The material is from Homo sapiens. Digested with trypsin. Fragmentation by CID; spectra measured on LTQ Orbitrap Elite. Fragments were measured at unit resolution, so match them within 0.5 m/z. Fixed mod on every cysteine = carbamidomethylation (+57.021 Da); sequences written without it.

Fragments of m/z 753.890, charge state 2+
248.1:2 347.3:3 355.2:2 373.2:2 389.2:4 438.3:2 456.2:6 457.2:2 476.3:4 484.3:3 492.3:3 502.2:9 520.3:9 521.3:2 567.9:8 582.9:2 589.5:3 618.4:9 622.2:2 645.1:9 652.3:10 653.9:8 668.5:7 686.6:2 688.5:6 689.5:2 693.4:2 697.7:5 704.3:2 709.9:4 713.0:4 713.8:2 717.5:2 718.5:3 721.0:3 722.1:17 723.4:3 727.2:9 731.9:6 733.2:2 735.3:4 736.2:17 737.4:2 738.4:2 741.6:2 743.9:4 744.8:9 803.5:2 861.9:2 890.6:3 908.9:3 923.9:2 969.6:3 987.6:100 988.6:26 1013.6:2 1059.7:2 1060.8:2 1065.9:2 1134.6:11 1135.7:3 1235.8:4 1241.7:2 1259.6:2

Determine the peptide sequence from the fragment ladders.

The precursor is at m/z 753.890, its charge is 2+, and its neutral mass is 1505.765 Da.

The y-ion series, read from the C-terminus, with a start of 19.018 (water plus a proton):
y2 248.1: +229.1 = maybe D + N, or K/Q + T; order not shown
y3 347.3: +99.2 = V
y4 476.3: +129.0 = E
y5 589.5: +113.2 = L/I
y6 688.5: +99.0 = V
y7 803.5: +115.0 = D
y8 890.6: +87.1 = S
y9 987.6: +97.0 = P
y10 1134.6: +147.0 = tentatively F, or M(+15.99)
y11 1235.8: +101.2 = T
Last y ion to MH+: 271.0 = maybe D + R; order not shown

b series, N-terminal end first, starting from the mass of a proton (1.007):
b? 373.2: +372.2 = tentatively W + W
b? 520.3: +147.1 = tentatively F, or M(+15.99)
b? 704.3: +184.0 = maybe A + L/I, or P + S; order not shown
b? 1259.6: +555.3 = an open gap
Between the last b ion and the whole peptide (MH+ - H2O): 229.2 = maybe D + N, or K/Q + T; order not shown

These singly charged ions give only part of the sequence: {271.0}T{147.1}PSDVLEV{229.1}. L = Leu or Ile.

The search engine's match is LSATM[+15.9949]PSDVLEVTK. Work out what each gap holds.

271.0 = LSA (calculated 271.153)
147.1 = M[+15.9949] (calculated 147.035)
229.1 = TK (calculated 229.143)
Peptide mass: 1505.765 Da (calculated).

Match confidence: 99%
Annotated peaks: 987.6: y9; 988.6: y9 isotope; 1134.6: y10; 502.2: b5-H2O; 645.1: y12-H2O++; 520.3: b5; 618.4: y11++; 744.8: precursor-H2O++; 653.9: y12++; 567.9: y10++; 688.5: y6; 1235.8: y11; 476.3: y4; 589.5: y5; 1135.7: y10 isotope; 890.6: y8; 347.3: y3; 492.3: a5; 969.6: y9-H2O; 803.5: y7; 704.3: b7; 689.5: y6 isotope; 1241.7: b12-H2O; 1259.6: b12; 1013.6: b10-H2O; 355.2: b4-H2O; 521.3: b5 isotope; 248.1: y2; 373.2: b4